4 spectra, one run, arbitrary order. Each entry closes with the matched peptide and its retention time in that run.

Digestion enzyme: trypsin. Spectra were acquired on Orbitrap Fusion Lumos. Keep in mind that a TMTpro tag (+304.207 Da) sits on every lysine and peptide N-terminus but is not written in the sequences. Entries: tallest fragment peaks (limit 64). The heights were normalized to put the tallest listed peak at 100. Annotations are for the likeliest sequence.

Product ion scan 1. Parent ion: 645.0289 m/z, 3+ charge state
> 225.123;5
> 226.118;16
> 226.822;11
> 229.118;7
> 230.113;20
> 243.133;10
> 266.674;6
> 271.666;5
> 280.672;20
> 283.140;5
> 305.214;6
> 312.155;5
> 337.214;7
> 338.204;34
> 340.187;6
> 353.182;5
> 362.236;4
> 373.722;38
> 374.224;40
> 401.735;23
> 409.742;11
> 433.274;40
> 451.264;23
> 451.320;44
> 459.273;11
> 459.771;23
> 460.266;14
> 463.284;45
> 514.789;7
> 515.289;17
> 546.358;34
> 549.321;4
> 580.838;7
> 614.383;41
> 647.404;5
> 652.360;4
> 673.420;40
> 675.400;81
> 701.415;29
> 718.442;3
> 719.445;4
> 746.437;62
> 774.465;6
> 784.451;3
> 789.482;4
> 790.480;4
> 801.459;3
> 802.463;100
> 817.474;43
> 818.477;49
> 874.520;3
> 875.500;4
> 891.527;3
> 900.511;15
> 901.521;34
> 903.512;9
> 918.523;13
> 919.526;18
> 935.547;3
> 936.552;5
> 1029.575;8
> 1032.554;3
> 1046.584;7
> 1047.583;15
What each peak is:
451.32 → y1
614.38 → y2
701.42 → y3
401.74 → y4++
903.51 → y5
1032.55 → y6
362.24 → b1
463.28 → b2
673.42 → b4
802.46 → b5
784.45 → b5-H2O
774.47 → a5
340.19 → internal PIE
305.21 → cleaved tag
First choice: GTPIEVETTSYK
Confidence: very high, 99%
Not ruled out: -
tR = 60.6 min

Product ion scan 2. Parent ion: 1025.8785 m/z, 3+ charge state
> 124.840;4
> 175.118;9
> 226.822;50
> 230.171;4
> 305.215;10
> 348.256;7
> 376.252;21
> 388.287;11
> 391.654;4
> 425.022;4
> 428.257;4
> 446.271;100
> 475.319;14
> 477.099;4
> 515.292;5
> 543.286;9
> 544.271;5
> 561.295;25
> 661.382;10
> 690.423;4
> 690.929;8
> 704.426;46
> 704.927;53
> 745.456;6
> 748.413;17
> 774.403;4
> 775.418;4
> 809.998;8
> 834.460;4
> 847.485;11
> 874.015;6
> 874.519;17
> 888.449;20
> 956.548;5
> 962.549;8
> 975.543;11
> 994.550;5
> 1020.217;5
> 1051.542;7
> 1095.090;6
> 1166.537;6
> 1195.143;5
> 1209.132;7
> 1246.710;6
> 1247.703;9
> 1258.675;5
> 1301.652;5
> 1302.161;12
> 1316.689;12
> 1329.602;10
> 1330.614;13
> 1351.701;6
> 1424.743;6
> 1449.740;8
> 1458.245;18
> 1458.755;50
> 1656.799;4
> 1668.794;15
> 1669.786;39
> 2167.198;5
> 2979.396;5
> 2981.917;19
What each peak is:
175.12 → y1
446.27 → y4
561.30 → y5
774.40 → y7
888.45 → y8
1166.54 → y10
1329.60 → y11
1668.79 → y14
376.25 → b1
475.32 → b2
661.38 → b4
748.41 → b5
847.49 → b6
975.54 → b7
704.43 → b8++
874.02 → b11++
428.26 → y4-H2O
543.29 → y5-H2O
544.27 → y5-NH3
348.26 → a1
305.22 → cleaved tag
704.93 → b8++ 13C
1330.61 → y11 13C
First choice: AVGESVQKPLEYYDNNVN(+0.98)GTLR
Confidence: very high, 99%
Not ruled out: -
tR = 67.9 min

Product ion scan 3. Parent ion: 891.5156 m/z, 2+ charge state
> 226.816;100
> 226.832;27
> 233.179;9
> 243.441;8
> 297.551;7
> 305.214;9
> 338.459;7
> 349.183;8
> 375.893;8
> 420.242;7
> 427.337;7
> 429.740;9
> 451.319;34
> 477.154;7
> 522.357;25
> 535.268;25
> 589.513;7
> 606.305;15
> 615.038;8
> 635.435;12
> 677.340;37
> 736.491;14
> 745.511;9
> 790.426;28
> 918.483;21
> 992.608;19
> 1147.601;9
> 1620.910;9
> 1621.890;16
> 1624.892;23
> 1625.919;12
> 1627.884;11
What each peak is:
451.32 → y1
522.36 → y2
635.44 → y3
736.49 → y4
992.61 → y6
420.24 → b1
535.27 → b2
606.31 → b3
677.34 → b4
790.43 → b5
918.48 → b6
1147.60 → b8
305.21 → cleaved tag
First choice: DDAAIQQTLAK
Confidence: very high, 99%
Not ruled out: -
tR = 59.7 min

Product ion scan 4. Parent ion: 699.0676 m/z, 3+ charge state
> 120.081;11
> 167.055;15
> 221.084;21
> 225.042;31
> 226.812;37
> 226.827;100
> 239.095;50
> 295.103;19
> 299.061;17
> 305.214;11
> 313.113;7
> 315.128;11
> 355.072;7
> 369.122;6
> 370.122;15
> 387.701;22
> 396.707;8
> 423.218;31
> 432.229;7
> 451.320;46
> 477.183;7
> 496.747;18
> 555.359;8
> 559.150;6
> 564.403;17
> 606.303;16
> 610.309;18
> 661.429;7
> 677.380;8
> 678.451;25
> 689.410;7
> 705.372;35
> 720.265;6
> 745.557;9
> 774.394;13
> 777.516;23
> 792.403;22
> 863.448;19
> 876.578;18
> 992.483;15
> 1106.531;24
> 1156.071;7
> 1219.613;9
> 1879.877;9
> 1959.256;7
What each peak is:
451.32 → y1
564.40 → y2
678.45 → y3
777.52 → y4
876.58 → y5
606.30 → b3
705.37 → b4
792.40 → b5
863.45 → b6
992.48 → b7
1106.53 → b8
1219.61 → b9
661.43 → y3-NH3
774.39 → b5-H2O
677.38 → a4
315.13 → internal AEN
305.21 → cleaved tag
First choice: GDEVSAENIVVNLK
Confidence: very high, 99%
Not ruled out: -
tR = 77.5 min